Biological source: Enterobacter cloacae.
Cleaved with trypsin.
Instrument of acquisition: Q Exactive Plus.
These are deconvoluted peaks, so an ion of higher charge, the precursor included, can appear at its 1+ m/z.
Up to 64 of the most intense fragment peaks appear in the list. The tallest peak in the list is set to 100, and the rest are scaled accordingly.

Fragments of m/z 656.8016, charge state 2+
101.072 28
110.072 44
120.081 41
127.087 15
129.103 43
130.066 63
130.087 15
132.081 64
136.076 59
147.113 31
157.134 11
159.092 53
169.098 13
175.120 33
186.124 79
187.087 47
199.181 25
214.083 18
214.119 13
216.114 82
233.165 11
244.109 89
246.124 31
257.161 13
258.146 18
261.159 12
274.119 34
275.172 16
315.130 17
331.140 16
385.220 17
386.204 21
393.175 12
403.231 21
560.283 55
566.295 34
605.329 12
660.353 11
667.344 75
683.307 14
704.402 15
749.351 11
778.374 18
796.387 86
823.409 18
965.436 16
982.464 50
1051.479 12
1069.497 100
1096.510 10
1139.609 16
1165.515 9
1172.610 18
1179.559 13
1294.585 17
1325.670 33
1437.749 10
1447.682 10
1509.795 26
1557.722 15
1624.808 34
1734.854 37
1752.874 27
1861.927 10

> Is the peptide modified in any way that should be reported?
None.

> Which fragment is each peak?
147.113 → y1 +K
275.172 → y2 +Q
403.231 → y3 +Q
566.295 → y4 +Y
667.344 → y5 +T
796.387 → y6 +E
982.464 → y7 +W
1069.497 → y8 +S
244.109 → b2 +GW
331.140 → b3 +S
129.103 → y1-H2O
130.087 → y1-NH3
257.161 → y2-H2O
258.146 → y2-NH3
385.220 → y3-H2O
386.204 → y3-NH3
778.374 → y6-H2O
965.436 → y7-NH3
1051.479 → y8-H2O
216.114 → a2
246.124 → internal WS-CO
274.119 → internal WS
101.072 → immonium Q
136.076 → immonium Y
159.092 → immonium W

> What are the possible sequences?
GWSWETYQQK
Conf.: firm
Alternative assignments: none close

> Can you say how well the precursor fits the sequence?
Since the calculated m/z is 656.8015, the error works out to +0.2 ppm.

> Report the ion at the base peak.
The ion at m/z 1069.497 is y8, corresponding to the last 8 residues (SWETYQQK), charge 1+.

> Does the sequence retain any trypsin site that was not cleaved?
It has none.